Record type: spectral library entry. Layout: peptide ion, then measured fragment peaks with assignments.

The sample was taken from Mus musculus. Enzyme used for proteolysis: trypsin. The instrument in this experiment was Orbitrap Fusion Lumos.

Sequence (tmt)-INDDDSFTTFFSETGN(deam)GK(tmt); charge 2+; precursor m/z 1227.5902
120.081 49 immonium F
138.055 59
168.065 20
169.133 16
173.149 28
175.119 17
175.156 14
176.160 29
178.327 67
188.160 21
204.086 23
230.170 567 whole tag
241.082 17
248.181 26
315.260 102 a1+
343.254 118 b1+
360.280 18
361.284 19
376.276 131 y1+
429.302 20 a2+
433.297 999 y2+
435.269 17
457.298 60 b2+
475.308 22
500.339 16
502.319 52
531.295 16 y3-NH3+
548.325 100 y3+
572.325 192 b3+
605.346 79 y4+
615.365 18
646.324 15
687.352 158 b4+
706.394 97 y5+
802.379 236 b5+
823.822 14
835.437 39 y6+
862.425 16
889.411 103 b6+
904.458 16 y7-H2O+
922.469 62 y7+
1008.486 30 a7+
1009.487 35 a7+ iso1
1018.470 18 b7-H2O+
1036.480 77 b7+
1051.526 16 y8-H2O+
1069.536 53 y8+
1107.607 22
1110.534 15
1119.514 21 b8-H2O+
1120.517 22 b8-H2O+ iso1
1137.525 37 b8+
1211.585 17
1216.607 26 y9+
1217.610 31 y9+ iso1
1219.084 29 p-NH3++
1220.567 33 b9-H2O+
1238.579 29 b9+
1239.577 35 b9+ iso1
1317.654 14 y10+
1358.651 16
1388.450 15
1419.710 19
1653.806 16
Estimated confidence: 0.99

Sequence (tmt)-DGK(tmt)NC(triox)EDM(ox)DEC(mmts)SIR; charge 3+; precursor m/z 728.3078
110.071 31
175.119 148 y1+
178.323 191
230.170 212 whole tag
248.181 33
273.212 32
288.203 28 y2+
344.249 32
345.197 108 b1+
366.244 83
375.235 46 y3+
376.276 67
380.242 103 b3++
385.213 44
386.271 46
388.756 73
423.266 67
437.263 259 b4++
449.779 35
450.274 33
458.284 67
458.785 999
471.774 165
504.248 94 b5-NH3++
516.345 29
522.299 52
524.232 69 y4+
527.784 39
536.296 236
546.309 30
571.304 47
588.331 239
601.815 44
629.340 53
640.326 52
653.275 108 y5+
657.352 548
658.982 31
673.980 40
674.313 55
679.652 41
679.862 144
679.987 76
683.367 55
689.641 29
695.702 74
696.035 227
696.875 71
700.394 486
701.320 42
711.362 83
744.344 29
768.302 60 y6+
769.420 54
851.339 98 y7-CH4SO+
948.354 28 b12++
965.987 30
966.366 202 y8-CH4SO+
1030.362 59 y8+
1077.398 49
1095.408 158 y9-CH4SO+
1141.396 27 y9-H2O+
1159.406 29 y9+
1160.408 35 y9+ iso1
Estimated confidence: 0.90